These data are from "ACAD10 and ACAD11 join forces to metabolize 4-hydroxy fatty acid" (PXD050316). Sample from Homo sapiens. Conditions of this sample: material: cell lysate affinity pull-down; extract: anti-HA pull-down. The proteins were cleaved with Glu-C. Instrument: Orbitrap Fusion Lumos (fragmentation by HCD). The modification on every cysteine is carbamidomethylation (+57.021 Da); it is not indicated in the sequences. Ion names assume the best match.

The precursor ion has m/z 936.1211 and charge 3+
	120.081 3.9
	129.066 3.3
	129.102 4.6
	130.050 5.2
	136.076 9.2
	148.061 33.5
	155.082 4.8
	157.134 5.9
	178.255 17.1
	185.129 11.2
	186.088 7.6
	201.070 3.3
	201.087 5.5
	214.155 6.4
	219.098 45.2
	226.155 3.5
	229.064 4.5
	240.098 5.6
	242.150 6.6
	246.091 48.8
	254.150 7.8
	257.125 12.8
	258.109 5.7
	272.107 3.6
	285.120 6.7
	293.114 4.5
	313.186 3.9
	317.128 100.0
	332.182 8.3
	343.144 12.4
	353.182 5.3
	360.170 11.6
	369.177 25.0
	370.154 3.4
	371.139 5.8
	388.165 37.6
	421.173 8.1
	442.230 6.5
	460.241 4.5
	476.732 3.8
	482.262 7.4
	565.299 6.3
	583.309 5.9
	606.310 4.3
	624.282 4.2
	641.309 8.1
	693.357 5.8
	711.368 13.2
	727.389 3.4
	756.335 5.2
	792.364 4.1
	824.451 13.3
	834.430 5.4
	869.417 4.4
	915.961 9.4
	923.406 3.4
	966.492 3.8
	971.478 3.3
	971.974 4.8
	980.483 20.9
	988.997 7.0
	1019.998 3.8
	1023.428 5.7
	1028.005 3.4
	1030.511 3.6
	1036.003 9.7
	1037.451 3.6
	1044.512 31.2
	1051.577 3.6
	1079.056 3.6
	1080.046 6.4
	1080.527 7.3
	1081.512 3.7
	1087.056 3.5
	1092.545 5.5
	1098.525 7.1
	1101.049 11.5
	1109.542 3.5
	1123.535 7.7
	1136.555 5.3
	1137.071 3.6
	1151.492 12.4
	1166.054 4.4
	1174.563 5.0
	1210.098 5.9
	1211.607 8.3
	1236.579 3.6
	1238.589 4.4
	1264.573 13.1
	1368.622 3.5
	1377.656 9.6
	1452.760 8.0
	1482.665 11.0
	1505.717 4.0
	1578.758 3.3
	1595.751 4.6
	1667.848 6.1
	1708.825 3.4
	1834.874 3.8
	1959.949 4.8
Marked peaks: y1 (148.061), y2 (219.098), y3 (332.182), y4 (460.241), y9 (1123.535), y11 (1368.622), y12 (1482.665), y13 (1595.751), y14 (1708.825), y21^2 (1210.098), b2 (246.091), b3 (317.128), b4 (388.165), b7 (641.309), b8 (756.335), b9 (869.417), b11 (1098.525), b12 (1211.607), b19^2 (1028.005), b20^2 (1109.542), y1-H2O (130.050), y2-H2O (201.087), y4-H2O (442.230), y10-H2O (1236.579), b2-NH3 (229.064), b4-H2O (370.154), b4-NH3 (371.139), b7-NH3 (624.282), a4 (360.170), internal PG (155.082), internal LA-CO (157.134), internal LA (185.129), internal NA (186.088), internal QL-CO (214.155), internal EQ-H2O (240.098), internal QL (242.150), internal PGV (254.150), internal NAA (257.125), internal EQ (258.109), internal YE (293.114), internal QLA (313.186), internal PGVD (369.177), internal QYE (421.173), internal PGVDL (482.262), internal PGVDLT (583.309), immonium Y (136.076)
Match: MNAAPGVDLTQLLNNMRSQYEQLAE, probability 99%
Modifications: none | Formula: C118H192N34O41S2 | Precursor mass error: -0.4 ppm | Bonds covered: 17 of 24 | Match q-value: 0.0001 | From protein: Keratin, type I cytoskeletal 10 (KRT10, P13645) | Precursor neutral mass: 2805.341 Da | Order not fixed by the main ion series: M1-N2, P5-V7, T10-Q11, N15-M16, R17-Q19